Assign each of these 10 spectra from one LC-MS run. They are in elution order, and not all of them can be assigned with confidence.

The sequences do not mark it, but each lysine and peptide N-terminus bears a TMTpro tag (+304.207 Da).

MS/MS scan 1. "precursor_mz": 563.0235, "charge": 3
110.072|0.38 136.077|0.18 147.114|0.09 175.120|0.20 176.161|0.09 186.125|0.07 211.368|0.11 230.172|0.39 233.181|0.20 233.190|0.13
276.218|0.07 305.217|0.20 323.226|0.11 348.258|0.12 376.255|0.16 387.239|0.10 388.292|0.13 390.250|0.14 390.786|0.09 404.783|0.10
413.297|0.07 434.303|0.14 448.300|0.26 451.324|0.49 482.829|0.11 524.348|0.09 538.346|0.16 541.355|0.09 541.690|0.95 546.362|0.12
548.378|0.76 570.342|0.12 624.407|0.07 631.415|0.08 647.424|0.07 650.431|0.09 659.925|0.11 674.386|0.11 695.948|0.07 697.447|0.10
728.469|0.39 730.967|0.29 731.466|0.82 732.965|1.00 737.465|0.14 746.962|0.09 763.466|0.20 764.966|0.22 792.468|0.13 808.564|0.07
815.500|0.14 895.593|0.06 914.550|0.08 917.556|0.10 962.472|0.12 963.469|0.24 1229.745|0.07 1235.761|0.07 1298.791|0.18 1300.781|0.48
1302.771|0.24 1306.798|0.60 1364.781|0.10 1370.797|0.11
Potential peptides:
1) AKSPM(ox)PK (fairly confident)
PTMs: oxidation on M5
Theoretical neutral mass: 1686.0320 Da
Error: +9.9 ppm
Matched intensity: 31%
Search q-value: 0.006
Organism: Mus musculus
Peaks accounted for: 451.324: y1, 548.378: y2, 792.468: y4, 376.255: b1, 808.564: b2, 404.783: b2++, 895.593: b3, 448.300: b3++, 570.342: b5++, 631.415: y3-CH4SO, 728.469: y4-CH4SO, 815.500: y5-CH4SO, 348.258: a1, 541.690: prec-CH4SO+++, 305.217: intact tag

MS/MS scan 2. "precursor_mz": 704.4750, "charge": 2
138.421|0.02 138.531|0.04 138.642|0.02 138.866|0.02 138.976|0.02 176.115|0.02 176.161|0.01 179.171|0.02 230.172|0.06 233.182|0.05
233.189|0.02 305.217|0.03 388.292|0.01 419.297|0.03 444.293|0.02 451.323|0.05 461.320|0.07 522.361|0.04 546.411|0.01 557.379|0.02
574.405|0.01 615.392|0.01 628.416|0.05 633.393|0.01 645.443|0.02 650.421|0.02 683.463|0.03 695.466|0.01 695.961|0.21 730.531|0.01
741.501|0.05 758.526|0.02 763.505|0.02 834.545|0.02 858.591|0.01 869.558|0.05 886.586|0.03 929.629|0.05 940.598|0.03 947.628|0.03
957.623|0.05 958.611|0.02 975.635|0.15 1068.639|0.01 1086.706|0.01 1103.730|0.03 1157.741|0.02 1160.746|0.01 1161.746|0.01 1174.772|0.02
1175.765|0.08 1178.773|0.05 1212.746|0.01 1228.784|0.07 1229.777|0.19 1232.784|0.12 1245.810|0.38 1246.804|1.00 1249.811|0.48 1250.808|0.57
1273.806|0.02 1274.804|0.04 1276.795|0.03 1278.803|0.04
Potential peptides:
1) RLALAQK (leaning)
Peaks accounted for: 451.323: y1, 650.421: y3, 763.505: y4, 834.545: y5, 947.628: y6, 461.320: b1, 574.405: b2, 645.443: b3, 758.526: b4, 957.623: b6, 633.393: y3-NH3, 557.379: b2-NH3, 628.416: b3-NH3, 741.501: b4-NH3, 940.598: b6-NH3, 546.411: a2, 730.531: a4, 929.629: a6, 695.466: prec-H2O++, 695.961: prec-NH3++, 305.217: intact tag

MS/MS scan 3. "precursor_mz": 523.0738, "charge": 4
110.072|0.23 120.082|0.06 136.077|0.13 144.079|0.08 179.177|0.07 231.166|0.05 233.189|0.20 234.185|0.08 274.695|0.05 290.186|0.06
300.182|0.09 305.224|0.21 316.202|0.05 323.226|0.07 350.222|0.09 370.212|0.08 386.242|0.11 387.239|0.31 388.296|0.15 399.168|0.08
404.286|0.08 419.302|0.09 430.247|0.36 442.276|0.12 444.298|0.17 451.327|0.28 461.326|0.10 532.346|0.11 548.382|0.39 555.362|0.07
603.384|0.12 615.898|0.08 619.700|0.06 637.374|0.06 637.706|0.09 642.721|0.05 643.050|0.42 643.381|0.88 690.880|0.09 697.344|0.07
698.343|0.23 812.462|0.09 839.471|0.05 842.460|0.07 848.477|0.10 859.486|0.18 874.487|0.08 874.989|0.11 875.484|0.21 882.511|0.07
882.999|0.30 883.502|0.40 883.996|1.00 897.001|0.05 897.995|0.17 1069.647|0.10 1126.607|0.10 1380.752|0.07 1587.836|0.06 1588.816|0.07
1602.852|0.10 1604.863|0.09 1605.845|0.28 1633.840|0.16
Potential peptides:
1) RPWDYSKPK (fairly confident)
PTMs: only the fixed ones
Theoretical neutral mass: 2088.2302 Da
Error: +17.2 ppm
Matched intensity: 17%
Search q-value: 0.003
Organism: Mus musculus
Peaks accounted for: 451.327: y1, 548.382: y2, 274.695: y2++, 615.898: y5++, 461.326: b1, 231.166: b1++, 859.486: b4, 430.247: b4++, 842.460: b4-NH3, 136.077: imm Y

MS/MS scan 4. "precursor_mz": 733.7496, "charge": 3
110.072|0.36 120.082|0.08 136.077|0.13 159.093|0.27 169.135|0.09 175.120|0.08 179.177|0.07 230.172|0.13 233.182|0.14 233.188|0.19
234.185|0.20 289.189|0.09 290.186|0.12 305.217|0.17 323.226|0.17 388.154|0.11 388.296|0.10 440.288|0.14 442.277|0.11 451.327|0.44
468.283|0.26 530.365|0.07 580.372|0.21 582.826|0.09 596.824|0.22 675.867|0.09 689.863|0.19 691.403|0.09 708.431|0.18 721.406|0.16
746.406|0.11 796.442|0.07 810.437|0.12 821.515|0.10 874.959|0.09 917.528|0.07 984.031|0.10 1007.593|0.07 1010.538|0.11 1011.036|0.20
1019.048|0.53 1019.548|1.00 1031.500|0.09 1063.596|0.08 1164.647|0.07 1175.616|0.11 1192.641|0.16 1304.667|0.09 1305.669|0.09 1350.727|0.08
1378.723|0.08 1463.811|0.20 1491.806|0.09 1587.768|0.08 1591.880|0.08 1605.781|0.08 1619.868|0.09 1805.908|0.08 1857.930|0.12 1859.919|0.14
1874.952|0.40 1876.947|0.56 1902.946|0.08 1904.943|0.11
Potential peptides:
1) YNRPVEEWLQEK (confident)
PTMs: only the fixed ones
Theoretical neutral mass: 2198.1981 Da
Error: +13.1 ppm
Matched intensity: 40%
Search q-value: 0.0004
Organism: Mus musculus
Peaks accounted for: 451.327: y1, 580.372: y2, 708.431: y3, 821.515: y4, 1007.593: y5, 468.283: b1, 1063.596: b6, 1192.641: b7, 596.824: b7++, 1378.723: b8, 689.863: b8++, 1491.806: b9, 746.406: b9++, 1619.868: b10, 810.437: b10++, 874.959: b11++, 691.403: y3-NH3, 721.406: b3-NH3, 917.528: b5-NH3, 1175.616: b7-NH3, 440.288: a1, 1164.647: a7, 1350.727: a8, 1463.811: a9, 1591.880: a10, 136.077: imm Y, 159.093: imm W, 305.217: intact tag

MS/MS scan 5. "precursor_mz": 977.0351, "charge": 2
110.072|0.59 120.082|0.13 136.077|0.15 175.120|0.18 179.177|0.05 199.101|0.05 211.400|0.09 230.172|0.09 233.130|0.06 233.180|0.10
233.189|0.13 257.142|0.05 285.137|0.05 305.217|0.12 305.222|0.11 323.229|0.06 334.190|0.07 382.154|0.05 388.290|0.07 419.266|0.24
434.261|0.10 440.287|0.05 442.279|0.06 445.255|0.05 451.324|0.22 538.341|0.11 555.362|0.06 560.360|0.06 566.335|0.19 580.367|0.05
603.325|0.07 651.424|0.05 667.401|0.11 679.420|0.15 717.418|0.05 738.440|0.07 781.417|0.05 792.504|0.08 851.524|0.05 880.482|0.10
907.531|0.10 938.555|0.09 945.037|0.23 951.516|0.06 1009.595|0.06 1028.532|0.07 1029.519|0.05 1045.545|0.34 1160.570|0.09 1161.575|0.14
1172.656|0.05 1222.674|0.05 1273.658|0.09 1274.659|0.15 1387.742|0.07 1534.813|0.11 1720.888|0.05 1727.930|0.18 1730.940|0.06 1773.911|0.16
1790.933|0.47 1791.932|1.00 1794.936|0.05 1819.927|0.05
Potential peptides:
1) EM(ox)SLYASLASEK (fairly confident)
PTMs: oxidation on M2
Theoretical neutral mass: 1952.0422 Da
Error: +6.9 ppm
Matched intensity: 20%
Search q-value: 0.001
Organism: Mus musculus
Peaks accounted for: 451.324: y1, 580.367: y2, 667.401: y3, 738.440: y4, 851.524: y5, 938.555: y6, 1009.595: y7, 1172.656: y8, 434.261: b1, 781.417: b4, 717.418: b4-CH4SO, 880.482: b5-CH4SO, 951.516: b6-CH4SO, 1222.674: b9-CH4SO, 945.037: prec-CH4SO++, 136.077: imm Y, 305.217: intact tag

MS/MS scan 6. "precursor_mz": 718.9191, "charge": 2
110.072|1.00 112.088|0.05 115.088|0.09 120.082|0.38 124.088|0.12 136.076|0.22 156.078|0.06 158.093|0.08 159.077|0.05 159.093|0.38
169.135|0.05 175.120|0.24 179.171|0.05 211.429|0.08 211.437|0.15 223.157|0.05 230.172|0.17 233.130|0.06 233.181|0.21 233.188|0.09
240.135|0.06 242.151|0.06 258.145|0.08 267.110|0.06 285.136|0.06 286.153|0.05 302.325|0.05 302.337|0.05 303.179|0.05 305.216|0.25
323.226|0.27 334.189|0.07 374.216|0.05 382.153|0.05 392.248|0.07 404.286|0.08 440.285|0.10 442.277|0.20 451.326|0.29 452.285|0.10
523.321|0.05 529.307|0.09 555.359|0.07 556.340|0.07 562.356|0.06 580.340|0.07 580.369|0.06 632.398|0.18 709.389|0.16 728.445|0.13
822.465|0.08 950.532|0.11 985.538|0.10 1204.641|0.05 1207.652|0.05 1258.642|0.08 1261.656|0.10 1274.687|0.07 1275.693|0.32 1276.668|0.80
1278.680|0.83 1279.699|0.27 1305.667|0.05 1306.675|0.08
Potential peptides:
1) FQELQLAAGR (confident)
PTMs: only the fixed ones
Theoretical neutral mass: 1435.8108 Da
Error: +8.9 ppm
Matched intensity: 20%
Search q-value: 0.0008
Peaks accounted for: 175.120: y1, 303.179: y3, 374.216: y4, 728.445: y7, 985.538: y9, 452.285: b1, 580.340: b2, 709.389: b3, 822.465: b4, 950.532: b5, 158.093: y1-NH3, 286.153: y3-NH3, 112.088: imm R-NH3, 120.082: imm F, 305.216: intact tag

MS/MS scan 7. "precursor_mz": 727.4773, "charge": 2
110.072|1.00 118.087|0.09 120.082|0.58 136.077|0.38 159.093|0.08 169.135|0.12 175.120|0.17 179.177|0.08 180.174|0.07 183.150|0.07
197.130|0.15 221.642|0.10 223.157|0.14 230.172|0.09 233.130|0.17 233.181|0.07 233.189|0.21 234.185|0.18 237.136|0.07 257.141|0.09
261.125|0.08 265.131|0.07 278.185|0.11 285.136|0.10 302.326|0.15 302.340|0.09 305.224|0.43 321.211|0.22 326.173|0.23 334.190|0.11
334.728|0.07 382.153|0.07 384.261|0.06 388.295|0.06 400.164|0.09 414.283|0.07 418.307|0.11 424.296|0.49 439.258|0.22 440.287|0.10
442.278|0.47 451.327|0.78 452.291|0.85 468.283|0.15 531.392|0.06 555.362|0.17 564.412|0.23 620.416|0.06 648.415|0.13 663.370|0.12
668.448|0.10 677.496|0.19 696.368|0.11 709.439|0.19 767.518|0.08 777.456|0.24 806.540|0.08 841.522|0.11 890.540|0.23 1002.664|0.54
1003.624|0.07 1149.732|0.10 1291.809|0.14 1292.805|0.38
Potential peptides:
1) FPVELIK (tentative)
2) FPVEIIK (tentative)
I/L variants: identical fragment masses.
Peaks accounted for (first sequence): 451.327: y1, 564.412: y2, 677.496: y3, 806.540: y4, 1002.664: y6, 452.291: b1, 648.415: b3, 777.456: b4, 890.540: b5, 1003.624: b6, 424.296: a1, 620.416: a3, 326.173: int. PVE, 439.258: int. PVEL, 120.082: imm F

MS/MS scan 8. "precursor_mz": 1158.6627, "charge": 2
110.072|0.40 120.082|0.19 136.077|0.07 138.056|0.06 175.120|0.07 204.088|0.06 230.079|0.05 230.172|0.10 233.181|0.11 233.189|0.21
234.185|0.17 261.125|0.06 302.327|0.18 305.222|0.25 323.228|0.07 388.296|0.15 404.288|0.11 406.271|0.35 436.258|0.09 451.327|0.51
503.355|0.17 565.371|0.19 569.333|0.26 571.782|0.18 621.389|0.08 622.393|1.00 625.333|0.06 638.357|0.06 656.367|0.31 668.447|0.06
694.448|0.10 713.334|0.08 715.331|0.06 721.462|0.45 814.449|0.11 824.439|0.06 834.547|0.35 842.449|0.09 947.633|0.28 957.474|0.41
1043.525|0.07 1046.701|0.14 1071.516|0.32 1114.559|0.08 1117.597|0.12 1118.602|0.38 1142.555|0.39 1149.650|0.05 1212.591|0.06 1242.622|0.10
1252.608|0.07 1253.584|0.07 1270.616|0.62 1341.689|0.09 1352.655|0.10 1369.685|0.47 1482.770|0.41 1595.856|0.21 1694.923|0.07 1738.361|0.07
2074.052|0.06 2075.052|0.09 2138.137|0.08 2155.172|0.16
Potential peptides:
1) TYSWDNAQVLLVGNK (tentative)
2) TYSWDNAQVILVGNK (doubtful)
I/L variants: identical fragment masses.
Peaks accounted for (first sequence): 451.327: y1, 565.371: y2, 622.393: y3, 721.462: y4, 834.547: y5, 947.633: y6, 1046.701: y7, 406.271: b1, 569.333: b2, 656.367: b3, 842.449: b4, 957.474: b5, 1071.516: b6, 1142.555: b7, 1270.616: b8, 1369.685: b9, 1482.770: b10, 1595.856: b11, 1694.923: b12, 638.357: b3-H2O, 824.439: b4-H2O, 1252.608: b8-H2O, 1253.584: b8-NH3, 1352.655: b9-NH3, 814.449: a4, 1043.525: a6, 1114.559: a7, 1242.622: a8, 1341.689: a9, 1149.650: prec-H2O++, 230.079: int. DN, 136.077: imm Y

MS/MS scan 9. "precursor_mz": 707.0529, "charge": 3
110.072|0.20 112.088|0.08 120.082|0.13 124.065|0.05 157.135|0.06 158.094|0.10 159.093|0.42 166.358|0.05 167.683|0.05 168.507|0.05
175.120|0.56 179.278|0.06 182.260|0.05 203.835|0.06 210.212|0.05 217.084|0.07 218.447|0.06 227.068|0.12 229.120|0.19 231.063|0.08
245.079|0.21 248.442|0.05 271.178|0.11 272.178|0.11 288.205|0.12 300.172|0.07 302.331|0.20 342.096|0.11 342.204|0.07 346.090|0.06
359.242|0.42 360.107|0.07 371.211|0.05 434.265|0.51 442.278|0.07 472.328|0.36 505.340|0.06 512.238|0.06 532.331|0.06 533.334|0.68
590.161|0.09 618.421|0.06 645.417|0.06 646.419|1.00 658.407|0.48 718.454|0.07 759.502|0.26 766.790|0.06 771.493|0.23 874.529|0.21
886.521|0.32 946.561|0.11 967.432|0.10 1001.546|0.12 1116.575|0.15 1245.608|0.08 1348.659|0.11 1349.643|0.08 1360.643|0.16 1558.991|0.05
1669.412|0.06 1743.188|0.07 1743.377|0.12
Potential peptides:
1) EVLLDEDDDLWIALR (confident)
PTMs: only the fixed ones
Theoretical neutral mass: 2118.1169 Da
Error: +9.4 ppm
Matched intensity: 78%
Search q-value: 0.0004
Organism: Mus musculus
Peaks accounted for: 175.120: y1, 288.205: y2, 359.242: y3, 472.328: y4, 658.407: y5, 771.493: y6, 886.521: y7, 1001.546: y8, 1116.575: y9, 1245.608: y10, 1360.643: y11, 434.265: b1, 533.334: b2, 646.419: b3, 759.502: b4, 874.529: b5, 1348.659: b9, 158.094: y1-NH3, 271.178: y2-NH3, 505.340: a2, 618.421: a3, 217.084: int. DE-CO, 227.068: int. DE-H2O, 229.120: int. LD, 231.063: int. DD, 245.079: int. DE, 272.178: int. LW-CO, 300.172: int. LW, 342.096: int. DED-H2O, 342.204: int. LLD, 346.090: int. DDD, 360.107: int. DED, 371.211: int. WIA, 112.088: imm R-NH3, 159.093: imm W

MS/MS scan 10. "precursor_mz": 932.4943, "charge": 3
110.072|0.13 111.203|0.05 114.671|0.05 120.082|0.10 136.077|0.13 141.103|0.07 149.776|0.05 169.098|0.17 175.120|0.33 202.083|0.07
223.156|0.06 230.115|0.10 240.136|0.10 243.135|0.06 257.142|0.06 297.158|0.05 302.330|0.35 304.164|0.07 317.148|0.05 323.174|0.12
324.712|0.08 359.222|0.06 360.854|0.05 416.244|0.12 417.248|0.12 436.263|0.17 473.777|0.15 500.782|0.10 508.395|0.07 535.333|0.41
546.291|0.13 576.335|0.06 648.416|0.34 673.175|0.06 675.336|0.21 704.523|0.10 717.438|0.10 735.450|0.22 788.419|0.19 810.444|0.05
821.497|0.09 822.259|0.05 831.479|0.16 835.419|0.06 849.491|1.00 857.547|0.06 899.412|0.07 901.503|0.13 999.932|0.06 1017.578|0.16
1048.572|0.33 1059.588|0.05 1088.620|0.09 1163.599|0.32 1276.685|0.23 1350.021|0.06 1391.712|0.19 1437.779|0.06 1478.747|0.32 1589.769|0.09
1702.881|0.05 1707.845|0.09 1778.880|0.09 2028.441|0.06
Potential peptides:
1) MVISNPAATQSDIDFLIEEIER (confident)
PTMs: only the fixed ones
Theoretical neutral mass: 2794.4384 Da
Error: +8.1 ppm
Matched intensity: 71%
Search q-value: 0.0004
Organism: Mus musculus
Peaks accounted for: 175.120: y1, 304.164: y2, 417.248: y3, 546.291: y4, 675.336: y5, 788.419: y6, 901.503: y7, 1048.572: y8, 1163.599: y9, 1276.685: y10, 1391.712: y11, 1478.747: y12, 1707.845: y14, 1778.880: y15, 436.263: b1, 535.333: b2, 648.416: b3, 735.450: b4, 849.491: b5, 1017.578: b7, 1088.620: b8, 1589.769: y13-NH3, 717.438: b4-H2O, 831.479: b5-H2O, 821.497: a5, 141.103: int. PA-CO, 169.098: int. PA, 202.083: int. SN, 230.115: int. TQ, 240.136: int. PAA, 243.135: int. IE, 317.148: int. TQS, 120.082: imm F

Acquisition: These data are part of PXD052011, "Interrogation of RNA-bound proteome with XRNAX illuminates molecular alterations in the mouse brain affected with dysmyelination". Sample species: Mus musculus. The study used XRNAX RNA-protein interactome capture after UV crosslinking of mouse brain homogenates to profile RNA-bound proteins in dysmyelinated (shiverer) brain compared with wild type, alongside whole brain proteomics. Homogenization by cryo-pulverization or Dounce homogenization was also compared. Samples were TMT-multiplexed, so each run holds several conditions. Conditions of this sample: material: whole brain. Protein cleavage by trypsin. Fragmentation was carried out by HCD, with Q Exactive HF-X as the instrument.